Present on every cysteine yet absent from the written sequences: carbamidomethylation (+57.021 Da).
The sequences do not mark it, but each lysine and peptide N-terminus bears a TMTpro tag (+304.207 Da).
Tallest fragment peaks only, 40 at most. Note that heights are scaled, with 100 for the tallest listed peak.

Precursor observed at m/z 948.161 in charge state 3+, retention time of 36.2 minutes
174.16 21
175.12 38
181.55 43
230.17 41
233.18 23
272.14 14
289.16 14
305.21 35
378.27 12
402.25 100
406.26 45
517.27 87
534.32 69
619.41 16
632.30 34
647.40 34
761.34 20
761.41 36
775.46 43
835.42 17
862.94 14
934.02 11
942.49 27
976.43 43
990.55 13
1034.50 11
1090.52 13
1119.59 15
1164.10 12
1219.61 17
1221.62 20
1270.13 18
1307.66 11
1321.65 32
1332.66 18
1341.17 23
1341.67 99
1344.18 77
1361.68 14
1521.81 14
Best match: TQIQSQESDLKSQEDDLNR
Estimated probability: 0.99
Modifications: only the fixed ones | Elemental formula: C105[13C]14H198N30[15N]4O45 | Share of listed intensity explained: 61% | Cleavages seen: 14 of 18 | Protein: Epidermal growth factor receptor substrate 15-like 1 (Eps15l1, Q60902) | Residues: 480-498 | Organism: Mus musculus | Neutral mass: 2841.461 Da
Fragment ions:
m/z 175.12: y(1)
m/z 272.14: y(2)-NH3
m/z 289.16: y(2)
m/z 305.21: intact tag
m/z 378.27: a(1)
m/z 402.25: y(3)
m/z 406.26: b(1)
m/z 517.27: y(4)
m/z 534.32: b(2)
m/z 619.41: a(3)
m/z 632.30: y(5)
m/z 647.40: b(3)
m/z 761.34: y(6)
m/z 761.41: y(10)(2+)
m/z 775.46: b(4)
m/z 934.02: b(11)(2+)
m/z 942.49: p-NH3(3+)
m/z 976.43: y(8)
m/z 990.55: b(6)
m/z 1034.50: y(15)(2+)
m/z 1119.59: b(7)
m/z 1321.65: b(9)
m/z 1521.81: y(10)

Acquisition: The sample material stems from Mus musculus. Proteolysis was carried out with trypsin. Spectra were recorded on Orbitrap Eclipse using HCD fragmentation.